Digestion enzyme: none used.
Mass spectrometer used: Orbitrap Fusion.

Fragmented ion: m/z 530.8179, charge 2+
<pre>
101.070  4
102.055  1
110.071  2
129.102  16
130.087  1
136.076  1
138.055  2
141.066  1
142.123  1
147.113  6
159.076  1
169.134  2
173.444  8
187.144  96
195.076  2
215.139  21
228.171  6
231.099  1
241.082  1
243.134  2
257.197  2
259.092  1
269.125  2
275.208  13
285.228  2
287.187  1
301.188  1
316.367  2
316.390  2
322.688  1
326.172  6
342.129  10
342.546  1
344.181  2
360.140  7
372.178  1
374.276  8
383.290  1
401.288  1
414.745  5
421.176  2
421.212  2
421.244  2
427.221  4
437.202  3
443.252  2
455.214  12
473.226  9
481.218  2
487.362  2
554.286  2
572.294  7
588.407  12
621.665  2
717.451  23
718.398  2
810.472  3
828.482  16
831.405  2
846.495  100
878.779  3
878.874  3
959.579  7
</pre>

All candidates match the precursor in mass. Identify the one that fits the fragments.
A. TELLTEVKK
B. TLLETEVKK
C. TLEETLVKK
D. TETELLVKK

Candidate C: TLEETLVKK. In terms of matched b and y ions, the counts are 7 for A, 6 for B, 11 for C and 6 for D.

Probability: 99%
Assignments: y1 +K 147.113 | y2 +K 275.208 | y3 +V 374.276 | y4 +L 487.362 | y5 +T 588.407 | y6 +E 717.451 | y7 +E 846.495 | y8 +L 959.579 | b2 +TL 215.139 | b3 +E 344.181 | b4 +E 473.226 | y1-H2O 129.102 | y1-NH3 130.087 | y2-H2O 257.197 | y7-H2O 828.482 | y7-H2O^2+ 414.745 | b3-H2O 326.172 | b4-H2O 455.214 | a2 187.144 | internal-VK 228.171 | internal-ET 231.099 | internal-EE-H2O 241.082 | internal-LE 243.134 | internal-EE 259.092 | internal-EET-H2O 342.129 | internal-EET 360.140 | internal-LEE 372.178 | internal-ETLV 443.252 | imm(E) 102.055